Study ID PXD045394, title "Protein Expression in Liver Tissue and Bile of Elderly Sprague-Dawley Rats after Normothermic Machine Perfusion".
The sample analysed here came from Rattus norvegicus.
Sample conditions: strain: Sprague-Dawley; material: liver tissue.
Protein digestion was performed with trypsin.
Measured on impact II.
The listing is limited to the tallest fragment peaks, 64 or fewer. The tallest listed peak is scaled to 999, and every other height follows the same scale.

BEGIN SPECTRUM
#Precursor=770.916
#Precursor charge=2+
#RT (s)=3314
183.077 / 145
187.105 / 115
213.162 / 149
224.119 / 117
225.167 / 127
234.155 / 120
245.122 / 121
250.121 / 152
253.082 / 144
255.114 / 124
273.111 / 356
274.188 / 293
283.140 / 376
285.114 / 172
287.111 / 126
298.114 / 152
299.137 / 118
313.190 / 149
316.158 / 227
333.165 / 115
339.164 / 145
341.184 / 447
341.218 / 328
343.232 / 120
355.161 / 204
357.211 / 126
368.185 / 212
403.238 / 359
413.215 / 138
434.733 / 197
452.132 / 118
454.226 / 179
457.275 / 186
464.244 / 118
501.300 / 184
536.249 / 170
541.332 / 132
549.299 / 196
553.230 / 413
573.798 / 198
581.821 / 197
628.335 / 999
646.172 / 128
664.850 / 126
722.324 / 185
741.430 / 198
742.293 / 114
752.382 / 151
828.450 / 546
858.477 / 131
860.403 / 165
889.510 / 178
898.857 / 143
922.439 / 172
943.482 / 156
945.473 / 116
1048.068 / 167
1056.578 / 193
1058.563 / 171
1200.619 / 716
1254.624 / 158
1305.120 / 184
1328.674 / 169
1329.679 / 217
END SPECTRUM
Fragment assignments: 274.188 y2 +VR; 403.238 y3 +E; 628.335 y5 +PQ; 741.430 y6 +L; 828.450 y7 +S; 943.482 y8 +D; 1056.578 y9 +L; 1200.619 y11 +GS; 1328.674 y12 +Q; 664.850 y12^2; 213.162 b2 +VI; 341.218 b3 +Q; 355.161 int PQE; 1329.679 y12 iso1
Putative peptide: VIQGSLDSLPQEVR (99%)
Chemical formula: C66H113N19O23
Calculated monoisotopic mass: 1539.8257 Da
Intensity explained: 35%
Bonds covered: 9 of 13
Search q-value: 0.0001
Protein: Phosphoenolpyruvate carboxykinase, cytosolic [GTP] (Pck1, P07379)
Protein's organism: Rattus norvegicus